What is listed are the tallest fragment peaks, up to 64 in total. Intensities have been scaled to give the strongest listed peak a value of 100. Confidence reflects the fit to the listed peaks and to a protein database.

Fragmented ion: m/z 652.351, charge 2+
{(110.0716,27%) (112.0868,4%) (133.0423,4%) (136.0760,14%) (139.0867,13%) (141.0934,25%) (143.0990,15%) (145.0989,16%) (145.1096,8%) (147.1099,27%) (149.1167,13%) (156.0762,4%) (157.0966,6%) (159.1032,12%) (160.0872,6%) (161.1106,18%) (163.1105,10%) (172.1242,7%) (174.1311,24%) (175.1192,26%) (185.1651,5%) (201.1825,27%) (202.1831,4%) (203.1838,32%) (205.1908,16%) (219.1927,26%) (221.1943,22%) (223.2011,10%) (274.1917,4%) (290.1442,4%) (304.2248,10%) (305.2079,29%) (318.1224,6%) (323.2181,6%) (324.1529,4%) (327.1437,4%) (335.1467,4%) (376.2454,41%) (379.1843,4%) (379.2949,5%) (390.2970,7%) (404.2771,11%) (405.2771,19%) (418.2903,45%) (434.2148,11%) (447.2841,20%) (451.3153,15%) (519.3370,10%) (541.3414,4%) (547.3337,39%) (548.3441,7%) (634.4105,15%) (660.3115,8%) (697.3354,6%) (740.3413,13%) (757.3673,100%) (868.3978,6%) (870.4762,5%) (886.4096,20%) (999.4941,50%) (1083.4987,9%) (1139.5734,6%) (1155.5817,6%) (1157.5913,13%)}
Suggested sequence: [iTRAQ8plex]-LEPPEVC[Carbamidomethyl]R 0.99
Mods: an iTRAQ 8-plex tag on the N-terminus and carbamidomethylation on C7; Theoretical neutral mass: 1302.6909 Da; Matched intensity: 35%; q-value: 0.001; Neutral mass: 1302.687 Da; Order not shown by the fragments: P4-E5
Identified fragments:
{(110.0716,27%) [?] (112.0868,4%) [Imm-R-NH3] (133.0423,4%) [Imm-C(cam)] (136.0760,14%) [?] (139.0867,13%) [?] (141.0934,25%) [?] (143.0990,15%) [?] (145.0989,16%) [?] (145.1096,8%) [?] (147.1099,27%) [?] (149.1167,13%) [?] (156.0762,4%) [?] (157.0966,6%) [?] (159.1032,12%) [?] (160.0872,6%) [?] (161.1106,18%) [?] (163.1105,10%) [?] (172.1242,7%) [?] (174.1311,24%) [?] (175.1192,26%) [y1] (185.1651,5%) [?] (201.1825,27%) [?] (202.1831,4%) [?] (203.1838,32%) [?] (205.1908,16%) [?] (219.1927,26%) [?] (221.1943,22%) [?] (223.2011,10%) [?] (274.1917,4%) [?] (290.1442,4%) [?] (304.2248,10%) [?] (305.2079,29%) [tag ion] (318.1224,6%) [y2-NH3] (323.2181,6%) [?] (324.1529,4%) [internal EPP] (327.1437,4%) [?] (335.1467,4%) [y2] (376.2454,41%) [?] (379.1843,4%) [y6²⁺] (379.2949,5%) [?] (390.2970,7%) [a1] (404.2771,11%) [?] (405.2771,19%) [?] (418.2903,45%) [b1] (434.2148,11%) [y3] (447.2841,20%) [?] (451.3153,15%) [?] (519.3370,10%) [a2] (541.3414,4%) [?] (547.3337,39%) [b2] (548.3441,7%) [?] (634.4105,15%) [?] (660.3115,8%) [y5] (697.3354,6%) [?] (740.3413,13%) [y6-NH3] (757.3673,100%) [y6] (868.3978,6%) [y7-H2O] (870.4762,5%) [b5] (886.4096,20%) [y7] (999.4941,50%) [?] (1083.4987,9%) [?] (1139.5734,6%) [?] (1155.5817,6%) [?] (1157.5913,13%) [?]}

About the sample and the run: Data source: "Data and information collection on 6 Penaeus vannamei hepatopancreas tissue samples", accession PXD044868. The sample originates from Penaeus vannamei. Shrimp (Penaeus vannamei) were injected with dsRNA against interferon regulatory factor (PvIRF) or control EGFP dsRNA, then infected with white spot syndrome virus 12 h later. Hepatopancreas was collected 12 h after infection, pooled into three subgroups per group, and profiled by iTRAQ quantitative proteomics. Conditions of this sample: material: hepatopancreas; treatment: white spot syndrome virus infection; time: 12 h post infection. The peptides result from digestion with trypsin. Spectra were acquired on Q Exactive HF.